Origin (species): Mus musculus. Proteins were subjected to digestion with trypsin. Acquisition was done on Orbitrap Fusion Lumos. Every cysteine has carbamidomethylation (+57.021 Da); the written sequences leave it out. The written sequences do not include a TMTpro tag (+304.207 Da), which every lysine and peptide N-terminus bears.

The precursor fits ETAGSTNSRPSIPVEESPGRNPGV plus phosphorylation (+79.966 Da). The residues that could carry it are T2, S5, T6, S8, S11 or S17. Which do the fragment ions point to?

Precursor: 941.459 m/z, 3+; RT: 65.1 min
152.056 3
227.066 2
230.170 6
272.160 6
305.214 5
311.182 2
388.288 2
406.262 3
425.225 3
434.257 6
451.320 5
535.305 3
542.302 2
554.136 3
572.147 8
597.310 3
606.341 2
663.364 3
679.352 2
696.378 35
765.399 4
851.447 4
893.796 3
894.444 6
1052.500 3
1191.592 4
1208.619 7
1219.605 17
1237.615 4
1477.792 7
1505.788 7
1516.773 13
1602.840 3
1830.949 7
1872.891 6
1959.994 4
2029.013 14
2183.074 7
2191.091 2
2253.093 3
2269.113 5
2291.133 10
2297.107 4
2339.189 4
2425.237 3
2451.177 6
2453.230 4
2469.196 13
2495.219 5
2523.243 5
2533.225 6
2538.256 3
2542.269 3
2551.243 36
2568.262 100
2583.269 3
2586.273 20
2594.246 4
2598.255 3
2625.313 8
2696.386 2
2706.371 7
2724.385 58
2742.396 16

The modification is assigned to S17: ETAGSTNSRPSIPVEES[Phospho]PGRNPGV. Looking at b(12) at 1505.788, b(15) at 1830.949 and b(16) at 1959.994, the match is with S17, not with S11. b(9) at 1208.619, b(12) at 1505.788 and b(15) at 1830.949 will fit S17 but will not fit S8. What is seen for b(9) at 1208.619, b(12) at 1505.788 and b(15) at 1830.949 fits S17 and does not fit T6.

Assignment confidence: confident
What each peak is: y(3) 272.160; cleaved tag 305.214; int(PGR) 311.182; a(1) 406.262; int(PGRN) 425.225; b(1) 434.257; b(2) 535.305; y(5) 542.302; b(3) 606.341; b(4) 663.364; y(7)-NH3 679.352; y(7) 696.378; y(8)-H3PO4 765.399; b(6) 851.447; y(9)-H3PO4 894.444; b(9)-NH3 1191.592; b(9) 1208.619; y(12)-H3PO4 1219.605; a(12) 1477.792; b(12) 1505.788; y(15)-H3PO4 1516.773; b(13) 1602.840; b(15) 1830.949; b(16) 1959.994; b(17)-H3PO4 2029.013; b(19)-H3PO4 2183.074; y(23)-H3PO4 2291.133; b(20)-H3PO4 2339.189; b(21)-H3PO4 2453.230